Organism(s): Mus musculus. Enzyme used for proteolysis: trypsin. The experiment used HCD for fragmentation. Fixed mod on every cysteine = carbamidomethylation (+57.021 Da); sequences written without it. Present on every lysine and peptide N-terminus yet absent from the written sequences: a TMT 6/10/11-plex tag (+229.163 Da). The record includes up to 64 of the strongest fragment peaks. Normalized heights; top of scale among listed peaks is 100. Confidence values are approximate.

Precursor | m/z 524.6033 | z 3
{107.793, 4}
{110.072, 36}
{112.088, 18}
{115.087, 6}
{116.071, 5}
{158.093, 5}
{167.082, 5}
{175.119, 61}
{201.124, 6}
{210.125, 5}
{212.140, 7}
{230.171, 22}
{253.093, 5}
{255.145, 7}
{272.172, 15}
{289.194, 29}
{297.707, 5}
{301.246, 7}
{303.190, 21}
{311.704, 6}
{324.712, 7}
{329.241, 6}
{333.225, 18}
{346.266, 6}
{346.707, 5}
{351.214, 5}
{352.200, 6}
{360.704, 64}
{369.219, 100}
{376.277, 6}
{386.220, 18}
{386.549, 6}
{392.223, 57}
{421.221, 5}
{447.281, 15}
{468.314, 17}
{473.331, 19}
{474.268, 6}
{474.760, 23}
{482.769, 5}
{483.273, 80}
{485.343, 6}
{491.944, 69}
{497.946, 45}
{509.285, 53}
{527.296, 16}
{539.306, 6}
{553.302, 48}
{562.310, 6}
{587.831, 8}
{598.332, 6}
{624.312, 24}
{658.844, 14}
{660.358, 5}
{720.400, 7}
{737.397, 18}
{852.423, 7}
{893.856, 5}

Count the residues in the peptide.
The peptide is 11 residues long.

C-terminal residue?
Arginine (R)

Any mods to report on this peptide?
Yes - phosphorylation on S8.

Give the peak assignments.
175.119 = y1 +R, 272.172 = y2 +P, 329.241 = b1 +V, 485.343 = b2 +R, 311.704 = b3^2 +H, 483.273 = b6^2 +DLD, 158.093 = y1-NH3, 255.145 = y2-NH3, 351.214 = y3-H2O, 352.200 = y3-NH3, 509.285 = y5-H3PO4, 624.312 = y6-H3PO4, 737.397 = y7-H3PO4, 852.423 = y8-H3PO4, 468.314 = b2-NH3, 303.190 = b3-NH3^2, 720.400 = b4-NH3, 360.704 = b4-NH3^2, 474.268 = b6-H2O^2, 474.760 = b6-NH3^2, 553.302 = b8-H3PO4^2, 301.246 = a1, 491.944 = precursor-H3PO4^3, 253.093 = int(HD), 110.072 = imm H, 112.088 = imm R-NH3, 230.171 = intact tag

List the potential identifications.
#1 VRHDLDAS(ph)PPR (firm)

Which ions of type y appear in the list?
y1 and y2.